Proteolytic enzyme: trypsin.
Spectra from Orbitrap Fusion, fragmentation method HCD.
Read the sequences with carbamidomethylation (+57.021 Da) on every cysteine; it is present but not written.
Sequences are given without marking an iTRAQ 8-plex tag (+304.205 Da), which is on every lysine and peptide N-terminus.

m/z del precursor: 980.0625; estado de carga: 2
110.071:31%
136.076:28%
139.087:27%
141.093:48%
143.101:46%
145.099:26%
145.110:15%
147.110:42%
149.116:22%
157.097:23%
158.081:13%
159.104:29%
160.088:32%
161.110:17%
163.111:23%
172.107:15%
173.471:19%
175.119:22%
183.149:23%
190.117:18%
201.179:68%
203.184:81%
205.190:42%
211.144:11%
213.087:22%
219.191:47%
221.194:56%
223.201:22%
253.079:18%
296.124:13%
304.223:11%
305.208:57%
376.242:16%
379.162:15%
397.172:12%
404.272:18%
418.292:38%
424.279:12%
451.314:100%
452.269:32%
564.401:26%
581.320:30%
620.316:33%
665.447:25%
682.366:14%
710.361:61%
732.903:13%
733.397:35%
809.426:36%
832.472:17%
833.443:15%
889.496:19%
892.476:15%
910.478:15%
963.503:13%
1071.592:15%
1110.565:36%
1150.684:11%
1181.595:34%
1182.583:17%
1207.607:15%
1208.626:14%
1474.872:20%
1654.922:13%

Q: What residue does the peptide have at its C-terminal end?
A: K (lysine).

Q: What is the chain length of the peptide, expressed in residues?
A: The peptide has 12 residues.

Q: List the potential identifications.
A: FEEVTAEAITLK [very strong]

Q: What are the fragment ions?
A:
| m/z | ion |
|---|---|
| 451.314 | y1 +K |
| 564.401 | y2 +L |
| 665.447 | y3 +T |
| 1150.684 | y8 |
| 581.320 | b2 +FE |
| 710.361 | b3 +E |
| 809.426 | b4 +V |
| 910.478 | b5 +T |
| 1110.565 | b7 +AE |
| 1181.595 | b8 +A |
| 892.476 | b5-H2O |
| 963.503 | b6-H2O |
| 424.279 | a1 |
| 682.366 | a3 |